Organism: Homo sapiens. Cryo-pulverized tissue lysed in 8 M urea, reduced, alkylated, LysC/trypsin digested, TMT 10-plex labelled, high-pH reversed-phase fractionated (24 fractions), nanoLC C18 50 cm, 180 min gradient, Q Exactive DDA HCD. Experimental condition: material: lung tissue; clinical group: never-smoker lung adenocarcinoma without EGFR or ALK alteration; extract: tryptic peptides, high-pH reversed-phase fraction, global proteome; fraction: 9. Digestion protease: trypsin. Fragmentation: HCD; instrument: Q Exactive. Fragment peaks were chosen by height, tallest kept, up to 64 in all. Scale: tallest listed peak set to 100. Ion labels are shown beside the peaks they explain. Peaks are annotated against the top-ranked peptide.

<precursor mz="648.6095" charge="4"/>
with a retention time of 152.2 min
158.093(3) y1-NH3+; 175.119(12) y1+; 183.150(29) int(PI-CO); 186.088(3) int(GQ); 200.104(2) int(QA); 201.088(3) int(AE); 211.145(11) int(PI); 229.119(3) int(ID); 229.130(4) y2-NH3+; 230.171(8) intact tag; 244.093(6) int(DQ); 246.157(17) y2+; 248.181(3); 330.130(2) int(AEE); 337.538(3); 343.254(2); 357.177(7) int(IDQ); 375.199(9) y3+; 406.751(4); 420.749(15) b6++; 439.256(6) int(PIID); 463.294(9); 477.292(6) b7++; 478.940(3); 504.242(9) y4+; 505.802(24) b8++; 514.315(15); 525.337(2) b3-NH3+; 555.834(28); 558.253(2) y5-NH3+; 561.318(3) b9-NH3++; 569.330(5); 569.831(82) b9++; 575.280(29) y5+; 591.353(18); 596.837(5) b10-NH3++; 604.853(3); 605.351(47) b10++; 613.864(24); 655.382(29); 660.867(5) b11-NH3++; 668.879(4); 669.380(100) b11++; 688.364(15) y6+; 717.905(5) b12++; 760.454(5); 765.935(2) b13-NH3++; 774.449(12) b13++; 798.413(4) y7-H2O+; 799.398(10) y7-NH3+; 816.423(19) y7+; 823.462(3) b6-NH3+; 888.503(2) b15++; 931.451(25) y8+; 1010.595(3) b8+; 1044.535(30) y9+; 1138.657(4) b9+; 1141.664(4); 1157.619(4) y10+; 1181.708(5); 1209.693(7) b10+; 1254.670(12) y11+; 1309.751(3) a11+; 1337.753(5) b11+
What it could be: {"[+229.1629]-VGRPSNIGQAQPIIDQLAEEAR": "very high"}
Modified residues: a TMT 6/10/11-plex tag on the N-terminus; Elemental formula: C108[13C]4H188N33[15N]O36; Calculated mass: 2590.4030 Da; Error: +2.3 ppm; Backbone bonds with an ion: 16 of 21; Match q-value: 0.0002; Taxon: Homo sapiens; Measured neutral mass: 2590.409 Da